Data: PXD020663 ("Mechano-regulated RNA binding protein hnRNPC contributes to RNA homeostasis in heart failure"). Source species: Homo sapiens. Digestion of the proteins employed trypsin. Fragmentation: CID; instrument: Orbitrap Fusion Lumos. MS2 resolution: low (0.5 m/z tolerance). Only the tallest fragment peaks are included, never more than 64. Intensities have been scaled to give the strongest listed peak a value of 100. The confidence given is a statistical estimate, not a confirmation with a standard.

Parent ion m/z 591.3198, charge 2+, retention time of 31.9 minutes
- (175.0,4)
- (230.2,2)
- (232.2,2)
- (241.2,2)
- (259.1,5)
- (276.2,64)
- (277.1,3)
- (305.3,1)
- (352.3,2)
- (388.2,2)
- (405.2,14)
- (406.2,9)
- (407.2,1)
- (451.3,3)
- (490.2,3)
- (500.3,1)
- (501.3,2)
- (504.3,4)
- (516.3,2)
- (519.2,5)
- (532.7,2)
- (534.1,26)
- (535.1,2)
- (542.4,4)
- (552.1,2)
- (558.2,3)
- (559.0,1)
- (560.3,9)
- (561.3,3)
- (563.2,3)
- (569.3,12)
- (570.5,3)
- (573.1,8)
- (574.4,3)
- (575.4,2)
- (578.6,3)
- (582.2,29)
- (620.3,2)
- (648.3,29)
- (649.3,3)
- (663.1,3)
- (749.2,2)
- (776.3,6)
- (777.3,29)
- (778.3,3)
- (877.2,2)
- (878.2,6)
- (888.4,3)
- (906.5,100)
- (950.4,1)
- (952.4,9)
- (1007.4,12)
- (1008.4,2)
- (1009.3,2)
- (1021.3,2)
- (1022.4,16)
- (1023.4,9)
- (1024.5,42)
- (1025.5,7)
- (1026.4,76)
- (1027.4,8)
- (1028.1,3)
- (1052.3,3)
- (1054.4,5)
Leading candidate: (+304.21)-TLEEETR
ID confidence: 99%
Not ruled out: none close
Monoisotopic mass: 1180.6260 Da
Explained intensity: 56%
Bond coverage: 6 of 6
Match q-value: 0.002
Protein: Myosin-14 (MYH14, Q7Z406)
Protein positions: 1199-1205
Taxon: Homo sapiens
Fragment annotation: 175.0 y1, 259.1 y2-NH3, 276.2 y2, 405.2 y3, 406.2 b1, 407.2 b1 isotope, 519.2 b2, 534.1 y4, 535.1 y4 isotope, 582.2 p-H2O++, 620.3 a3, 648.3 b3, 649.3 b3 isotope, 663.1 y5, 776.3 y6, 777.3 b4, 778.3 b4 isotope, 888.4 b5-H2O, 906.5 b5, 1007.4 b6, 1008.4 b6 isotope